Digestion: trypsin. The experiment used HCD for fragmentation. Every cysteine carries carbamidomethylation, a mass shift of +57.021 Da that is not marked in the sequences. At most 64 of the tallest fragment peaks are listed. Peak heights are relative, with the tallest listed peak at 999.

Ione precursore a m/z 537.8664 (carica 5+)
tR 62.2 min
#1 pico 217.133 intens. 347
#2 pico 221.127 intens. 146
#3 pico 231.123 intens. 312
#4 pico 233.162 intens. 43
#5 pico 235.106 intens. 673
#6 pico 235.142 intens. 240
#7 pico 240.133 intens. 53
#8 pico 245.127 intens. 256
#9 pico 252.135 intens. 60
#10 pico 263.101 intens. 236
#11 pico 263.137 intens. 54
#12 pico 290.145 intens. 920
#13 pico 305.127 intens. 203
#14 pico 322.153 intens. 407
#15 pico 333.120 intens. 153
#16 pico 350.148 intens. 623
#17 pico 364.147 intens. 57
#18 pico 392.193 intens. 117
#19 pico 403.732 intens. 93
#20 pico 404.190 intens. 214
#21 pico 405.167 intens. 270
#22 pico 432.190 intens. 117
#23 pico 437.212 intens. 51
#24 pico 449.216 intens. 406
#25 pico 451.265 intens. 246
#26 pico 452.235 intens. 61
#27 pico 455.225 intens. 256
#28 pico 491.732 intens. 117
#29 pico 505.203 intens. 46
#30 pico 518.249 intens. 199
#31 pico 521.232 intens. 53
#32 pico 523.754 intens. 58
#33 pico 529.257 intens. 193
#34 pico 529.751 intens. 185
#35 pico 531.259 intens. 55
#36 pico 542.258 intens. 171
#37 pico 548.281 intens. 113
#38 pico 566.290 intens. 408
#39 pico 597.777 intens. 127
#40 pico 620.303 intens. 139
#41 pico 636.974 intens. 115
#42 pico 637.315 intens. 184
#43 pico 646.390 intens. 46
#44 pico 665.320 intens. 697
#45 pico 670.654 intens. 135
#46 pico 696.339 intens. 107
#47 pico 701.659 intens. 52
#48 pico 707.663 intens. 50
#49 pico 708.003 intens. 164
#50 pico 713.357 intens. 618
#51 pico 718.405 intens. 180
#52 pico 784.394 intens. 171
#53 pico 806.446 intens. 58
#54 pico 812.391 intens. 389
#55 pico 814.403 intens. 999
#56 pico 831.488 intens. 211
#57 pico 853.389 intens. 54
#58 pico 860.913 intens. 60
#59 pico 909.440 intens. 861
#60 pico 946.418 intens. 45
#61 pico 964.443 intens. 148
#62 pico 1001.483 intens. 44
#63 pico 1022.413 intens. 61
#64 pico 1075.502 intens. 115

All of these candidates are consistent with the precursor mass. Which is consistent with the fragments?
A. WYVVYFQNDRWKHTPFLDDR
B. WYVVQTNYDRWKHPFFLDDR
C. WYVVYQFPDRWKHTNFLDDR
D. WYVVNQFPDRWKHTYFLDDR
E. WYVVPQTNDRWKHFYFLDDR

B, which is WYVVQTNYDRWKHPFFLDDR. b and y ions matched: 9 for A, 13 for B, 8 for C, 8 for D and 8 for E.

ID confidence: very high, 99%
Interpreted peaks: 217.133 [internal PF-CO]; 235.142 [internal YV-CO]; 245.127 [internal PF]; 263.137 [internal YV]; 290.145 [y2]; 322.153 [a2]; 350.148 [b2]; 392.193 [internal PFF]; 405.167 [y3]; 449.216 [b3]; 452.235 [internal WKH]; 455.225 [y7++]; 518.249 [y4]; 523.754 [y8++]; 548.281 [b4]; 620.303 [internal PFFLD]; 636.974 [y14+++]; 665.320 [y5]; 670.654 [y15+++]; 812.391 [y6]; 909.440 [y7]